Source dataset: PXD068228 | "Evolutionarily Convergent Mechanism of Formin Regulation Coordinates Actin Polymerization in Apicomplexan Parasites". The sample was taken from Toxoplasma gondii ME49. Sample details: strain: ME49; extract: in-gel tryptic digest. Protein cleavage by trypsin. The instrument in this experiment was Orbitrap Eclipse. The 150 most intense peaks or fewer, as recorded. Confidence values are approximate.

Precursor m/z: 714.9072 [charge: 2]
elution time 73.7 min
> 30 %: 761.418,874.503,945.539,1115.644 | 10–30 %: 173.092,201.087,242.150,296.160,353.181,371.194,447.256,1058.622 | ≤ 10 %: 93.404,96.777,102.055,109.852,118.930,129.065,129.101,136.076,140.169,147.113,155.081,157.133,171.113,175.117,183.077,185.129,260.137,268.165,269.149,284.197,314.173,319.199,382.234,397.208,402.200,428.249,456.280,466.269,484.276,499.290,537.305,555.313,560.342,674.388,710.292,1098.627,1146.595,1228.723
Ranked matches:
1) EALGLALSNIQATK (confidence 99%)
PTMs: none
Chemical formula: C62H109N17O21
Error: +1.0 ppm
Explained intensity: 86%
Bond coverage: 11 of 13
Protein: Uncharacterized protein (TGME49_266435, S8G7E2)
Protein's organism: Toxoplasma gondii
Neutral mass: 1427.800 Da
Explained peaks: 147.11 = y1, 319.20 = y3, 447.26 = y4, 560.34 = y5, 674.39 = y6, 761.42 = y7, 874.50 = y8, 945.54 = y9, 1058.62 = y10, 1115.64 = y11, 1228.72 = y12, 201.09 = b2, 314.17 = b3, 371.19 = b4, 484.28 = b5, 555.31 = b6, 129.10 = y1-H2O, 1098.63 = y11-NH3, 183.08 = b2-H2O, 296.16 = b3-H2O, 353.18 = b4-H2O, 466.27 = b5-H2O, 537.31 = b6-H2O, 102.06 = a1, 173.09 = a2, 456.28 = a5, 157.13 = int(AL-CO), 171.11 = int(LG), 185.13 = int(AL), 242.15 = int(IQ), 284.20 = int(LGL), 428.25 = int(LSNI)